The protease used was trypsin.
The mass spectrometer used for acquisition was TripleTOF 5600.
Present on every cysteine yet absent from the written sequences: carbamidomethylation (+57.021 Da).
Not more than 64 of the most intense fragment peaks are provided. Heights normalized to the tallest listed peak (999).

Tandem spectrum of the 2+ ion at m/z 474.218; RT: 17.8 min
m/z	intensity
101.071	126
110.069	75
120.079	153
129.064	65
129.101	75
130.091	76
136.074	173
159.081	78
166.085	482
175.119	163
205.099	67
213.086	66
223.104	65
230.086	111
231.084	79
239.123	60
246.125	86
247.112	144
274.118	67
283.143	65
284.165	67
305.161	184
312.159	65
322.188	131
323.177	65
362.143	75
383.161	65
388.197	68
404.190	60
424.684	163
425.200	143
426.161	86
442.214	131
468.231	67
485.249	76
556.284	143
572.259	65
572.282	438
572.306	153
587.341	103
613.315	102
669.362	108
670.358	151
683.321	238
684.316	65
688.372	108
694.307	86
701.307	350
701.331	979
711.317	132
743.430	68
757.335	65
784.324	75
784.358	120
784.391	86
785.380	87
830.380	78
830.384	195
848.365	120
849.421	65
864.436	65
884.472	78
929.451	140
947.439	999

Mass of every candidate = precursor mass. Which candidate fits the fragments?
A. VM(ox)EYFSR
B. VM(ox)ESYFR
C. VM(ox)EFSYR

Choice B (VM(ox)ESYFR). Per candidate, the matched b and y ions number 6 for A, 8 for B and 6 for C.

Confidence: 99%
Peaks accounted for: [(120.079, "imm F"), (136.074, "imm Y"), (175.119, "y1"), (247.112, "b2"), (305.161, "y2-NH3"), (322.188, "y2"), (424.684, "y6^2"), (468.231, "y3-NH3"), (485.249, "y3"), (572.282, "y4"), (683.321, "y5-H2O"), (701.331, "y5"), (848.365, "y6")]